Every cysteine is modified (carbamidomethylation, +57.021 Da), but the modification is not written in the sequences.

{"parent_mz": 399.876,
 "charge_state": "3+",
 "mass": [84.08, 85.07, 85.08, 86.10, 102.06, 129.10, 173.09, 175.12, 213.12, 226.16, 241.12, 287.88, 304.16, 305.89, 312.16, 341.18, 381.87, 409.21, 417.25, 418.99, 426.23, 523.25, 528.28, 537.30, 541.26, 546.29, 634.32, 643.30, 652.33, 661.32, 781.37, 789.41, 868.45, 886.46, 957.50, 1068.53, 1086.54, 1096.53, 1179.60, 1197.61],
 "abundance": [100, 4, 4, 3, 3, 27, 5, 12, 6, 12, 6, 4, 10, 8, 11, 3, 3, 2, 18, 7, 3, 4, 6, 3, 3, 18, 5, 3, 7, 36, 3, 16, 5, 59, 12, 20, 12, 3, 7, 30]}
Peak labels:
175.12: y1
409.21: b3
417.25: y3-18
537.30: b4
661.32: y5
789.41: y6
886.46: y7-17
Candidate sequences: {"FM(+15.99)NQIIM(+15.99)LR": "98%"}
Modifications: oxidation on M2 and oxidation on M7 | Share of listed intensity explained: 29% | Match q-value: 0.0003 | Species: Candidatus Nitrosocaldus | Measured neutral mass: 1196.606 Da | Order not fixed by the main ion series: F1-N3, I5-L8

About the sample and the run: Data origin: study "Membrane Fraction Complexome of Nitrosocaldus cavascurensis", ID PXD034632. Material from Candidatus Nitrosocaldus cavascurensis was analysed. The proteins had been digested by trypsin. The data come from Q Exactive HF. Fragment masses are of low resolution, good to about 0.5 m/z.